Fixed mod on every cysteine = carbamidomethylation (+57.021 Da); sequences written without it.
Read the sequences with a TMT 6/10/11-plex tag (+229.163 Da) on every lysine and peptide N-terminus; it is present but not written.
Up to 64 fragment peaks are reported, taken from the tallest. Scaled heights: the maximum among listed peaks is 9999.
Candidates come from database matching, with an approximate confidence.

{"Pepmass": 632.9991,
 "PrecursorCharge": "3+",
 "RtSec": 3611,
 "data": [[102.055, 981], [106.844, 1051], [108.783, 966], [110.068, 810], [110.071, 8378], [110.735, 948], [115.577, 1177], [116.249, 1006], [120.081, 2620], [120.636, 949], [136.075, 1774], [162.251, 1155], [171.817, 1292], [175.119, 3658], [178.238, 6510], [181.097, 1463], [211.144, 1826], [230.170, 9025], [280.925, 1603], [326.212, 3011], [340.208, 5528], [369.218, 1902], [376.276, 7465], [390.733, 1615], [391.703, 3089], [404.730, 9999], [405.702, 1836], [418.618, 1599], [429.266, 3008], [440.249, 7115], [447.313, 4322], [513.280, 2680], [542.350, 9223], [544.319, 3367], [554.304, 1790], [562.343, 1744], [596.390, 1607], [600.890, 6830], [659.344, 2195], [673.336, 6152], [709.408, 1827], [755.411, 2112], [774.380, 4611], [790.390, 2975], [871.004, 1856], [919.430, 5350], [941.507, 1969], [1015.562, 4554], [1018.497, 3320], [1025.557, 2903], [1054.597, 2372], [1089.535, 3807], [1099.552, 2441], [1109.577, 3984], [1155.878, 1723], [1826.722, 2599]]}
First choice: QALHEAVEMDQAIGR - 99%
Modifications: only the fixed ones | Formula: C77[13C]4H134N23[15N]O26S | Calculated mass: 1895.9726 Da | Mass error: +1.5 ppm | Bonds covered: 10 of 14 | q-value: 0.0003 | Protein match: Alkaline phosphatase, tissue-nonspecific isozyme (ALPL, Q29486) | Precursor neutral mass: 1895.975 Da | Order not shown by the fragments: Q1-A2, Q11-G14
Marked peaks: 175.119 y1 | 544.319 y5 | 659.344 y6 | 790.390 y7 | 919.430 y8 | 1018.497 y9 | 1089.535 y10 | 429.266 b2 | 542.350 b3 | 340.208 b4(2+) | 404.730 b5(2+) | 440.249 b6(2+) | 554.304 b8(2+) | 102.055 imm. E | 110.071 imm. H | 230.170 intact tag

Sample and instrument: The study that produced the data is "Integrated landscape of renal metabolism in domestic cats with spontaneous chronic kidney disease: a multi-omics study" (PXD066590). The biological source of the sample is Felis catus. Sample details: material: kidney medulla. Enzyme: trypsin. Instrument | Orbitrap Fusion Lumos.